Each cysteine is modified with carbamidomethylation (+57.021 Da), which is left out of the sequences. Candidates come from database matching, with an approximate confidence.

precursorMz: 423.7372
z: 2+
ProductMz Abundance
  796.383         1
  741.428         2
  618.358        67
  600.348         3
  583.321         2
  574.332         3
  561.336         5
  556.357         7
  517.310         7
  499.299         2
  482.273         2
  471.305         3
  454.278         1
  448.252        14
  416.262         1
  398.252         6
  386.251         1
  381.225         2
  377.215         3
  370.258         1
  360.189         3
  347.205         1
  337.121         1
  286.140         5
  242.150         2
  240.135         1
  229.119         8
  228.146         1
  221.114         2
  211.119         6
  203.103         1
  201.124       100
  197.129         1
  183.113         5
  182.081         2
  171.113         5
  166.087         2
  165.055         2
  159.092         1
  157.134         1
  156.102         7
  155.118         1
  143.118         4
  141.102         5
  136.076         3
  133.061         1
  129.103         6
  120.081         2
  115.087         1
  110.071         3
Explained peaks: a(2) 201.12; y(6) 618.36; y(4) 448.25; b(2) 229.12; internal-GLAR 398.25; internal-IG 171.11; y(5) 561.34; b(3) 286.14; internal-IG-CO 143.12; y(3)-NH3 360.19; y(6)-H2O 600.35; y(3) 377.22; internal-GLA 242.15; y(2) 221.11; y(2)-H2O 203.10; internal-AR 228.15
Candidate sequences: {"DIGLARTT": "99%"}
Calculated monoisotopic mass: 845.4607 Da | Precursor mass error: -1.0 ppm | Matched intensity: 72% | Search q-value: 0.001 | From protein: Large ribosomal subunit protein uL18 (rpl-5, P49405) | Protein positions: 146-153 | Species: Caenorhabditis elegans | Peptide ends: one end was not made by the enzyme | Order not fixed by the main ion series: D1-I2

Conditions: organism=Caenorhabditis elegans. Protein cleavage by chymotrypsin.